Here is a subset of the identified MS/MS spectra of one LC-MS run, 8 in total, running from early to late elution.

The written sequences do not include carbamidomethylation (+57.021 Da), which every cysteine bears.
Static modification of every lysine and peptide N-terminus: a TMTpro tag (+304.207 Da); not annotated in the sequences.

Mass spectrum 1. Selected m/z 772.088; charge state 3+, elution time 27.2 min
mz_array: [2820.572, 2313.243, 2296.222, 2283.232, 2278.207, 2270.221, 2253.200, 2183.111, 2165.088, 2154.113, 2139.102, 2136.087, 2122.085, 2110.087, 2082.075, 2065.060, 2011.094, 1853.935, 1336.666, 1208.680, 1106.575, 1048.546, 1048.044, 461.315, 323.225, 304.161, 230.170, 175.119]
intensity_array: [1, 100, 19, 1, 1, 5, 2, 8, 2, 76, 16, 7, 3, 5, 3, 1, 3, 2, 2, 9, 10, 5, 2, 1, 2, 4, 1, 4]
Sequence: RSPTSTGDTELKEER
Estimated confidence: highly likely
Mods: only the fixed ones | Protein: MAP/microtubule affinity-regulating kinase 4 (Mark4, D4A6T9) | Position in protein: 437-451
Peak annotations:
- y1, 175.119
- y2, 304.161
- y7, 1208.680
- y14, 1853.935
- b1, 461.315
- b8, 1106.575
- b10, 1336.666
- b13, 2011.094

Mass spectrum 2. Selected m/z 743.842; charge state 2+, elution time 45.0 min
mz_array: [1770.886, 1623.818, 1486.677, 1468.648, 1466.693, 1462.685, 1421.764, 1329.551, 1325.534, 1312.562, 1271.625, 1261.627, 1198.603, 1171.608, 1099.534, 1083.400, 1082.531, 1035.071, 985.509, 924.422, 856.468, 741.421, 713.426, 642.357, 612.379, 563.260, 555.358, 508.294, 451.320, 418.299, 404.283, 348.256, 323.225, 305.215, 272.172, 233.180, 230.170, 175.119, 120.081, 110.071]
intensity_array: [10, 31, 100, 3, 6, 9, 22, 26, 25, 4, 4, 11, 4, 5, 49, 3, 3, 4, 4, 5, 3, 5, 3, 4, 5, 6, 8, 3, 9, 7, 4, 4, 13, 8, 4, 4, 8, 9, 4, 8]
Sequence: VNCMDCLDR
Estimated confidence: highly likely
Mods: only the fixed ones | Protein: Inositol polyphosphate-5-phosphatase F (Inpp5f, A0A8I5ZLP4) | Position in protein: 465-473
Peak annotations:
- y1, 175.119
- y4, 563.260
- y8, 1083.400
- b1, 404.283
- b5, 924.422
- b8, 1312.562
- p, 1486.677
- whole tag, 305.215

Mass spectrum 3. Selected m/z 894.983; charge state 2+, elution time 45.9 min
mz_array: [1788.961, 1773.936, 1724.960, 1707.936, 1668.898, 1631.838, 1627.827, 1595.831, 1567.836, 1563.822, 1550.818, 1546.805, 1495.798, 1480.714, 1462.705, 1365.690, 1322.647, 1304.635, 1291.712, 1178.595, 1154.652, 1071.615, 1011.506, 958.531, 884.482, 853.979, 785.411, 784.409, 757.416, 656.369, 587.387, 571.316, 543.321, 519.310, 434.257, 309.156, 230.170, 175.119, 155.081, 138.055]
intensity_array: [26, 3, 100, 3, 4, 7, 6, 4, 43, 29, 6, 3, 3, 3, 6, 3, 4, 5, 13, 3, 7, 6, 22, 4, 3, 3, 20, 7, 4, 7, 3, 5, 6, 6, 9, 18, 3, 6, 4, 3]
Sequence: EHM(+15.99)IQNEVSILR
Estimated confidence: highly likely
Mods: oxidation on M3 | Protein: Serine/threonine-protein kinase DCLK1 (Dclk1, O08875) | Position in protein: 123-134
Peak annotations:
- y1, 175.119
- y5, 587.387
- y8, 958.531
- y9, 1071.615
- b1, 434.257
- b2, 571.316
- y10-CH4SO, 1154.652
- y11-CH4SO, 1291.712
- a2, 543.321
- p, 1788.961

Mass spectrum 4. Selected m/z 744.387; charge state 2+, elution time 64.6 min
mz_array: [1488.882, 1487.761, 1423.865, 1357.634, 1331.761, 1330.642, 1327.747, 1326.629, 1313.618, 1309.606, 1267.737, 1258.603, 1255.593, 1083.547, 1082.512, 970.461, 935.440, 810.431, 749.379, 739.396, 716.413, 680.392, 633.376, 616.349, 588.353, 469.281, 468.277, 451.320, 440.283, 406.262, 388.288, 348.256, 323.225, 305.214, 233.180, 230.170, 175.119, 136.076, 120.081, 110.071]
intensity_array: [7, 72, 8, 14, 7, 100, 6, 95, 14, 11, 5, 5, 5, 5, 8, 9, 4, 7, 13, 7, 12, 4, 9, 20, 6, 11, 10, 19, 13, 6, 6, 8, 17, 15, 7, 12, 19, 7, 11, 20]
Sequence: TFGEACLMVR
Estimated confidence: highly likely
Mods: only the fixed ones | Protein: Small ribosomal subunit protein mS29 (Dap3, A0A0G2K264) | Position in protein: 91-100
Peak annotations:
- y1, 175.119
- y6, 749.379
- y8, 935.440
- y9, 1082.512
- b1, 406.262
- b4, 739.396
- b5, 810.431
- b6, 970.461
- b7, 1083.547
- p, 1487.761
- immonium F, 120.081
- whole tag, 305.214

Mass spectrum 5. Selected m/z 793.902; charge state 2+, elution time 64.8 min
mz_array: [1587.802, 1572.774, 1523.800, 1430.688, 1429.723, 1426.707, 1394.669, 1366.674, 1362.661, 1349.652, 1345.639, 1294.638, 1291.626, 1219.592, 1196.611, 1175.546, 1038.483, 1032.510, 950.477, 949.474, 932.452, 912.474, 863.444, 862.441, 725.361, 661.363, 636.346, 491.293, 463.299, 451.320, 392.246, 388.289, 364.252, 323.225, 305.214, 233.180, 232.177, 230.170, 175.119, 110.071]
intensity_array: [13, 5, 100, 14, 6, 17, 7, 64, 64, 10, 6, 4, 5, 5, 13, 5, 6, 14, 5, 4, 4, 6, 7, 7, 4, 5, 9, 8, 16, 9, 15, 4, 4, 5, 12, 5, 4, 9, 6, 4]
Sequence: WM(+15.99)SPESINFR
Estimated confidence: highly likely
Mods: oxidation on M2 | Protein: Protein-tyrosine kinase 2-beta (Ptk2b, P70600) | Position in protein: 591-600
Peak annotations:
- y1, 175.119
- y5, 636.346
- y7, 862.441
- y8, 949.474
- b1, 491.293
- b3, 725.361
- b6, 1038.483
- y8-NH3, 932.452
- y9-CH4SO, 1032.510
- b3-CH4SO, 661.363
- b9-H2O, 1394.669
- a1, 463.299
- whole tag, 305.214

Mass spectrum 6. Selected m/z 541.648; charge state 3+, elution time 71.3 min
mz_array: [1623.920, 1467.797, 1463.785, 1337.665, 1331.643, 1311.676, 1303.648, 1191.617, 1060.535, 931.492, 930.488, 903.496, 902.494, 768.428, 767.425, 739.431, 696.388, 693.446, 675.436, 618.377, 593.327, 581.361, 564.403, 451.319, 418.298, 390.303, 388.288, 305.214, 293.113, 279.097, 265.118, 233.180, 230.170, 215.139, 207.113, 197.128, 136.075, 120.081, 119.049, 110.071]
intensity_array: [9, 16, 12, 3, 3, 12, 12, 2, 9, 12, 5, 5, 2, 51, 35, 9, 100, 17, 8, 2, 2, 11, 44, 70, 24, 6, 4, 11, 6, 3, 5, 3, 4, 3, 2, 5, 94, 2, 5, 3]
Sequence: LYDAYELK
Estimated confidence: almost certain
Mods: only the fixed ones | Protein: Annexin A5 (Anxa5, P14668) | Position in protein: 88-95
Peak annotations:
- y1, 451.319
- y2, 564.403
- y3, 693.446
- b1, 418.298
- b2, 581.361
- b3, 696.388
- b4, 767.425
- b5, 930.488
- y3-H2O, 675.436
- a1, 390.303
- a4, 739.431
- a5, 902.494
- YE-CO internal, 265.118
- YD internal, 279.097
- YE internal, 293.113
- immonium Y, 136.075
- whole tag, 305.214

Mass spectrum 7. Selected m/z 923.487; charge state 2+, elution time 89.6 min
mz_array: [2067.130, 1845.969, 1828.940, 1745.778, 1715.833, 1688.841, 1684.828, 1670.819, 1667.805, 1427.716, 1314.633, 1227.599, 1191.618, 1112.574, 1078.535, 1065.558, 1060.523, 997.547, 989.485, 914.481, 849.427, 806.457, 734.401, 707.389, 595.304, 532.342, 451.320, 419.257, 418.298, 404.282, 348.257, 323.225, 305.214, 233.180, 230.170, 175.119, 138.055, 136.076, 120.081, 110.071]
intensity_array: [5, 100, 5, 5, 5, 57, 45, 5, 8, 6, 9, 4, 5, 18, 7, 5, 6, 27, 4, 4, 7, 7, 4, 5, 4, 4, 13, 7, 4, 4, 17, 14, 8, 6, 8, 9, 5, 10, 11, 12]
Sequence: NLSDDASALVFFSR
Estimated confidence: almost certain
Mods: only the fixed ones
Peak annotations:
- y1, 175.119
- y9, 997.547
- y10, 1112.574
- y11, 1227.599
- y12, 1314.633
- y13, 1427.716
- b1, 419.257
- b2, 532.342
- b4, 734.401
- b5, 849.427
- b8, 1078.535
- b9, 1191.618
- b7-H2O, 989.485
- b8-H2O, 1060.523
- p-H2O^2, 914.481
- p, 1845.969
- immonium F, 120.081
- whole tag, 305.214

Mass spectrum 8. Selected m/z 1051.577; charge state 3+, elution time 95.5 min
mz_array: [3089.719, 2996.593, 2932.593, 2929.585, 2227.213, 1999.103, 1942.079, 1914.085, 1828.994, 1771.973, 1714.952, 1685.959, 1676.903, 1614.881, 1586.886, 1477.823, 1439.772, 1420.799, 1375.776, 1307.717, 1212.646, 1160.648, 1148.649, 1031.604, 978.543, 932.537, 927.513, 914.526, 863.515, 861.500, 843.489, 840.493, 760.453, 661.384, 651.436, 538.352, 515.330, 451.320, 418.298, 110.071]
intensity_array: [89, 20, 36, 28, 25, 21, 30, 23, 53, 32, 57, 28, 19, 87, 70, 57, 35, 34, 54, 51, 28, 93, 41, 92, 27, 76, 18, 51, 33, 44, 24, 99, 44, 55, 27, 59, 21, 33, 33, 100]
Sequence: LGADVTAVEFLGHVGGIGIDM(+15.99)EISK
Estimated confidence: almost certain
Mods: oxidation on M21 | Protein: Dihydrolipoyl dehydrogenase, mitochondrial (Dld, Q6P6R2) | Position in protein: 235-259
Peak annotations:
- y1, 451.320
- y2, 538.352
- y3, 651.436
- y5, 927.513
- y8, 1212.646
- y11, 1439.772
- b1, 418.298
- b4, 661.384
- b5, 760.453
- b6, 861.500
- b7, 932.537
- b8, 1031.604
- b9, 1160.648
- b10, 1307.717
- b11, 1420.799
- b12, 1477.823
- b13, 1614.881
- y5-CH4SO, 863.515
- y6-CH4SO, 978.543
- y8-CH4SO, 1148.649
- y11-CH4SO, 1375.776
- y15-NH3, 1828.994
- b6-H2O, 843.489
- b7-H2O, 914.526
- a13, 1586.886
- immonium H, 110.071

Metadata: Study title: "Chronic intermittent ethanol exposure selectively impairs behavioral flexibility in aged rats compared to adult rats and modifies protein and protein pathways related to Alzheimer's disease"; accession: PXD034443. Source species: Rattus norvegicus. Young adult (8 weeks) and aged (70 weeks) rats received ethanol or water by gavage every other day ten times, then were tested for spatial memory and behavioral flexibility. Hippocampal proteomes and phosphoproteomes were compared between ethanol- and water-treated rats within each age group using TMTpro multiplexing, with one plex per age group fractionated into many runs. Experimental condition: material: hippocampus; time: aged (70 weeks old at start); tmt mix: ethanol gavage and water gavage rats; fraction: 17. Enzyme used for proteolysis: trypsin. Spectra were acquired on Q Exactive HF.